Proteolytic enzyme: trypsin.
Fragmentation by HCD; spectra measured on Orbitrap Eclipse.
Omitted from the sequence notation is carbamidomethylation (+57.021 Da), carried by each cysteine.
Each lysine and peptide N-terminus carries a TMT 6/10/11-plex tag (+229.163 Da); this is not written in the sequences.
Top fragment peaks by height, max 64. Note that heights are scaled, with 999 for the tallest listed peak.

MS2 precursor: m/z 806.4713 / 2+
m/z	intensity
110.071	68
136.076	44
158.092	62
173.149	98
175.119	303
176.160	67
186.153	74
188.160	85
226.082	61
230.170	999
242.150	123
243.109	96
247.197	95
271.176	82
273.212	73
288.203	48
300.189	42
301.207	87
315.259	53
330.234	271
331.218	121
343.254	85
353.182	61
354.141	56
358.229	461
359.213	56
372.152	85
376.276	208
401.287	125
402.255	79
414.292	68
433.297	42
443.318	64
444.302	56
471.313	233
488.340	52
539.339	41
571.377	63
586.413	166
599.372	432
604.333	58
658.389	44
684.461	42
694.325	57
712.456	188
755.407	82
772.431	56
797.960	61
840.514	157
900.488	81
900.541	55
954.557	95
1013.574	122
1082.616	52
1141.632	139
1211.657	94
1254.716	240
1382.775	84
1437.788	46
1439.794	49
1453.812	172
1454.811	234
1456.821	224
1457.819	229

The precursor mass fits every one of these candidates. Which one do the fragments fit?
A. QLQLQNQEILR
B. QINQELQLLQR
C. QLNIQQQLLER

A

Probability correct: 0.99
Labelled peaks: 230.170 is cleaved tag | 358.229 is b1 | 599.372 is b3 | 175.119 is y1 | 330.234 is a1 | 1254.716 is y10 | 471.313 is b2 | 712.456 is b4 | 840.514 is b5 | 1141.632 is y9 | 401.287 is y3 | 242.150 is LQ internal | 1013.574 is y8 | 243.109 is QN internal | 954.557 is b6 | 1211.657 is b8 | 372.152 is NQE internal | 755.407 is y6-NH3 | 271.176 is y2-NH3 | 900.488 is y7 | 443.318 is a2 | 571.377 is a3 | 158.092 is y1-NH3 | 797.960 is p-NH3²⁺ | 772.431 is y6 | 354.141 is NQE-H2O internal | 1082.616 is b7 | 288.203 is y2 | 658.389 is y5 | 684.461 is a4